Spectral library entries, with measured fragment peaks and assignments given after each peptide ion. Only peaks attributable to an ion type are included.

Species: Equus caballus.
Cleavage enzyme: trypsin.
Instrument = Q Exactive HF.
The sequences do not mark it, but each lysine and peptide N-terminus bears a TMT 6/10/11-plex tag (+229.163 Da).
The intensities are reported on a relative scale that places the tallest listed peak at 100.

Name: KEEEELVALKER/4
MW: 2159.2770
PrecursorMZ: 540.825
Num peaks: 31
112.0871 11 immonium R-17
158.0921 8 y1-17
175.1187 83 y1
230.1699 54 cleaved tag
259.0920 7 int EE
294.2169 9 b1(2+)
358.7388 18 b2(2+)
423.2568 17 b3(2+)
423.2771 5 y5(2+)
472.8073 11 y6(2+)
487.3069 5 int KE
487.7806 28 b4(2+)
529.3489 15 y7(2+)
536.3243 9 prec-18(4+)
536.5745 14 prec-17(4+)
552.3027 100 b5(2+)
593.8713 15 y8(2+)
608.8444 78 b6(2+)
619.7147 29 b10(3+)
658.3785 37 b7(2+)
661.4191 5 y3
671.4273 5 int ALKE
693.8980 26 b8(2+)
722.9127 9 y10(2+)
757.4760 14 y4-17
774.5016 6 y4
787.4344 7 y11(2+)
828.5125 16 y5-17
845.5420 16 y5
944.6060 8 y6
1057.6935 6 y7
Est. probability: 99%

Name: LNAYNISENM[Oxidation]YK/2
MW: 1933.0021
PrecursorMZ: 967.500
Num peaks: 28
230.1700 82 cleaved tag
315.2589 17 a1
343.2539 24 b1
376.2752 28 y1
457.2966 20 b2
500.3388 11 a3
528.3341 19 b3
539.3390 11 y2
622.3752 9 y3-64
663.4025 6 a4
691.3969 14 b4
736.4178 10 y4-64
777.4462 5 a5
805.4396 27 b5
865.4606 5 y5-64
890.5302 6 a6
918.5243 14 b6
935.5084 100 prec-64(2+)
952.4929 21 y6-64
1005.5580 7 b7
1016.4916 4 y6
1065.5791 7 y7-64
1134.5970 8 b8
1179.6202 10 y8-64
1248.6407 7 b9
1342.6852 8 y9-64
1413.7198 4 y10-64
1527.7625 7 y11-64
Est. probability: 99%

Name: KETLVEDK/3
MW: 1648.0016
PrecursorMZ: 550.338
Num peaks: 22
230.1700 100 cleaved tag
294.2176 7 b1(2+)
358.7383 29 b2(2+)
376.2753 67 y1
409.2621 47 b3(2+)
465.8045 43 b4(2+)
491.3024 21 y2
515.3387 20 b5(2+)
544.3374 9 prec-18(3+)
579.8602 13 b6(2+)
587.4283 5 b1
620.3446 38 y3
637.3735 29 b7(2+)
716.4711 5 b2
719.4136 30 y4
817.5172 6 b3
832.4962 13 y5
930.6013 10 b4
933.5454 9 y6
1029.6687 8 b5
1062.5914 9 y7
1273.7433 5 b7
Est. probability: 99%